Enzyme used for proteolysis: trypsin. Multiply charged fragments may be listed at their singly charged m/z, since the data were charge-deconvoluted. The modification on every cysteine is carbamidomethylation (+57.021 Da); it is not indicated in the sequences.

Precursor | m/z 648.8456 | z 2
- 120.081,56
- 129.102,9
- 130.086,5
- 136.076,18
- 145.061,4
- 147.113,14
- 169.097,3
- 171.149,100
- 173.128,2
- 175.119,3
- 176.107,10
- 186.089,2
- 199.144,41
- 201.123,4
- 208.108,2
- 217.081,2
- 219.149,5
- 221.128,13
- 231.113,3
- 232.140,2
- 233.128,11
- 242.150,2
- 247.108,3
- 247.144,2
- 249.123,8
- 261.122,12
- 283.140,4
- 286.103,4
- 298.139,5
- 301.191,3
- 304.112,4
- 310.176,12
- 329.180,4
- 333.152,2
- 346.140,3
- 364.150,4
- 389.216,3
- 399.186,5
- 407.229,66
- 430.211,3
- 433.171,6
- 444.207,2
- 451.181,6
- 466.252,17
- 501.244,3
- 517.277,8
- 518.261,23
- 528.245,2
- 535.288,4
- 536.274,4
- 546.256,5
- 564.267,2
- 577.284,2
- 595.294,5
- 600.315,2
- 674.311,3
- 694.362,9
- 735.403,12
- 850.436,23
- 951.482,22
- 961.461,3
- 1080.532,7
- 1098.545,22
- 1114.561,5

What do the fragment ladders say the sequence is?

Given a precursor m/z of 648.8456 and a charge of 2+, the neutral mass equals 1295.677 Da.

y ladder from the C-terminus, baseline water + proton = 19.018:
y1 147.113: +128.095 = K
y2 310.176: +163.063 = Y
y3 407.229: +97.053 = P
y4 535.288: +128.059 = Q
y6 735.403: +200.115 = a mass that would fit L/I + S, or T + V
y7 850.436: +115.033 = D
y8 951.482: +101.046 = T
y9 1098.545: +147.063 = F
The gap from the last y ion to the whole peptide (MH+) is 198.14, which corresponds to tentatively V + V

Result: [198.14 Da]FTD[200.115 Da]QPYK, incomplete where a mass is shown.

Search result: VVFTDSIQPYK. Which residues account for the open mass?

Gap 198.14 -> VV (198.137)
Gap 200.115 -> SI (200.116)
The whole peptide comes to 1295.676 Da, against 1295.677 measured.

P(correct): 99%
Assigned peaks: 120.081 [F immonium], 129.102 [y1-H2O], 130.086 [y1-NH3], 136.076 [Y immonium], 147.113 [y1], 171.149 [a2], 173.128 [int SI-CO], 199.144 [b2], 201.123 [int SI], 217.081 [int TD], 219.149 [int VF-CO], 221.128 [int FT-CO], 231.113 [int FT-H2O], 233.128 [int PY-CO], 242.150 [int IQ], 247.144 [int VF], 249.123 [int FT], 261.122 [int PY], 286.103 [int TDS-H2O], 304.112 [int TDS], 310.176 [y2], 329.180 [int SIQ], 346.140 [int FTD-H2O], 364.150 [int FTD], 389.216 [y3-H2O], 407.229 [y3], 444.207 [int DSIQ], 451.181 [int FTDS], 517.277 [y4-H2O], 518.261 [y4-NH3], 535.288 [y4], 735.403 [y6], 850.436 [y7], 951.482 [y8], 1080.532 [y9-H2O], 1098.545 [y9]